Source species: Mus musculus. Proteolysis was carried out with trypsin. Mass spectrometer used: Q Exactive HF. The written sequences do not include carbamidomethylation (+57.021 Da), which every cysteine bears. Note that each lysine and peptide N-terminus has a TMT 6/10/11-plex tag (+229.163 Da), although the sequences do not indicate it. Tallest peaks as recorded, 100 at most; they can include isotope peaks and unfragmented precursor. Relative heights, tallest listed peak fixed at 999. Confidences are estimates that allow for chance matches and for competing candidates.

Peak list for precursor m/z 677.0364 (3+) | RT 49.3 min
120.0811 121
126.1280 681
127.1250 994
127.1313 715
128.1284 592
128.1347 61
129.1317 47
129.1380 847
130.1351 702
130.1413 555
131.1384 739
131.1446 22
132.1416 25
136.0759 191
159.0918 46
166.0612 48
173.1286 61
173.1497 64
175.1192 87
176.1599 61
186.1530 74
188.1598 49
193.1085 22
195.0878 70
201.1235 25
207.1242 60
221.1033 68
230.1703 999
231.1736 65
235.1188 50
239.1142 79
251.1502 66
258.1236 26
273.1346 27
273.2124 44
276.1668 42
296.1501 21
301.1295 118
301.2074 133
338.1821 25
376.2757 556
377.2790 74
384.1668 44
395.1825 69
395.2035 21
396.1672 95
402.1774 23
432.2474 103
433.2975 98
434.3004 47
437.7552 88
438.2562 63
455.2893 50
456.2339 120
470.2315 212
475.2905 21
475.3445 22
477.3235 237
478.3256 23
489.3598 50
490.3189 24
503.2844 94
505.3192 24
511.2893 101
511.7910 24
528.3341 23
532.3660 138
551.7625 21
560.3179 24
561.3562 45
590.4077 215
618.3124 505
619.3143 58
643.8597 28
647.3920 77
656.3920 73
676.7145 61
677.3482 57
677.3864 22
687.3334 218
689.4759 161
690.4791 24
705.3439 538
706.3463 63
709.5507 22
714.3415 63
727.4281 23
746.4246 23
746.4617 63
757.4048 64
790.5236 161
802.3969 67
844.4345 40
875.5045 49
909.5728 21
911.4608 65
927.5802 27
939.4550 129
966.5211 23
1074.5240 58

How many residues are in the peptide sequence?
14 amino acid residues.

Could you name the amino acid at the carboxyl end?
K (lysine).

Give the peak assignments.
376.2757,y1
477.3235,y2
590.4077,y3
689.4759,y4
790.5236,y5
927.5802,y6
301.2074,b1
432.2474,b2
503.2844,b3
618.3124,b4
705.3439,b5
802.3969,b6
939.4550,b7
470.2315,b7^2+
551.7625,b8^2+
909.5728,y6-H2O
455.2893,y6-H2O^2+
687.3334,b5-H2O
273.2124,a1
475.2905,a3
677.3482,a5
911.4608,a7
173.1286,internal TV-CO
201.1235,internal TV
207.1242,internal PH-CO
221.1033,internal HT-H2O
235.1188,internal PH
239.1142,internal HT
273.1346,internal HY-CO
301.1295,internal HY
338.1821,internal HTV
384.1668,internal YHT-H2O
402.1774,internal YHT
136.0759,imm. Y
230.1703,cleaved tag
126.1280,reporter ion
127.1250,reporter ion
127.1313,reporter ion
128.1284,reporter ion
128.1347,reporter ion
129.1317,reporter ion
129.1380,reporter ion
130.1351,reporter ion
130.1413,reporter ion
131.1384,reporter ion
131.1446,reporter ion
132.1416,reporter ion isotope
231.1736,cleaved tag isotope
377.2790,y1 isotope
478.3256,y2 isotope
619.3143,b4 isotope
690.4791,y4 isotope
706.3463,b5 isotope

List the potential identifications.
* AMADSPHYHTVLTK, 0.99